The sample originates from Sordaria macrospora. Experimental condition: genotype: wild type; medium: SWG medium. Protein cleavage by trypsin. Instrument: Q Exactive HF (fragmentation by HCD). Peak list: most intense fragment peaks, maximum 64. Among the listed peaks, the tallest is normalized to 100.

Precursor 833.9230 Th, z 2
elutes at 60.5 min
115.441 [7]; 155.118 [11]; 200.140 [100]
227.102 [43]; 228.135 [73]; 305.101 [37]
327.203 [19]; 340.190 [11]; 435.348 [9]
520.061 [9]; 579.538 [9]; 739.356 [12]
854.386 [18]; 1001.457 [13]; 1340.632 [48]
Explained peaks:
739.356  y7
854.386  y8
1001.457  y9
1340.632  y12
228.135  b2
327.203  b3
200.140  a2
227.102  int(PE)
Candidates, best first:
1. NIVPEIFN[Deamidated]GGDVYTK (confidence 0.90)
Calculated mass: 1665.8250 Da | Mass error: +3.9 ppm | Matched intensity: 78% | Bonds covered: 5 of 14 | From protein: SKI2 protein (SMACR_06856, A0A8S8ZM36) | Species: Sordaria macrospora | Measured neutral mass: 1665.831 Da